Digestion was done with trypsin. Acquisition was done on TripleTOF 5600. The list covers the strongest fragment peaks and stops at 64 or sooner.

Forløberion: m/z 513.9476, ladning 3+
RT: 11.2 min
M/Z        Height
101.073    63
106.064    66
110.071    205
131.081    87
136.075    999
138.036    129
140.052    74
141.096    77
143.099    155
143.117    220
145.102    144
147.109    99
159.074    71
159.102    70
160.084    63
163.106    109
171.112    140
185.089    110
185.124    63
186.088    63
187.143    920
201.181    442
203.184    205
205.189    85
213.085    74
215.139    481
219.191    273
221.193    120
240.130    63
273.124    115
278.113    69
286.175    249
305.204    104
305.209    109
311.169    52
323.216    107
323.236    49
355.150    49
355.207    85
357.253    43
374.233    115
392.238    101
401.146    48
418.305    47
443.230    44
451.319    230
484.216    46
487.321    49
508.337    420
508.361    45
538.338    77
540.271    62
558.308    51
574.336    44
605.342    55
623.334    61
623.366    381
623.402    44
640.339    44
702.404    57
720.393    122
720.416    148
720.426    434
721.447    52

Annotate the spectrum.
* 451.319 = y1
* 508.337 = y2
* 623.366 = y3
* 720.416 = y4
* 215.139 = b2
* 286.175 = b3
* 702.404 = y4-H2O
* 640.339 = b7-NH3
* 187.143 = a2
* 131.081 = int. SA-CO
* 143.117 = int. AV-CO
* 159.074 = int. SA
* 171.112 = int. AV
* 186.088 = int. AN
* 213.085 = int. PD
* 278.113 = int. NY
* 136.075 = Imm-Y
* 305.209 = cleaved tag

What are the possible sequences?
TLAVSANYPDGK(+304.21) (0.99)

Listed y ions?
y1, y2, y3 and y4.

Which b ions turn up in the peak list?
b2 and b3.

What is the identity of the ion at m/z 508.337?
m/z 508.337 is identified as y2, representing the last 2 residues (GK), charge 1+.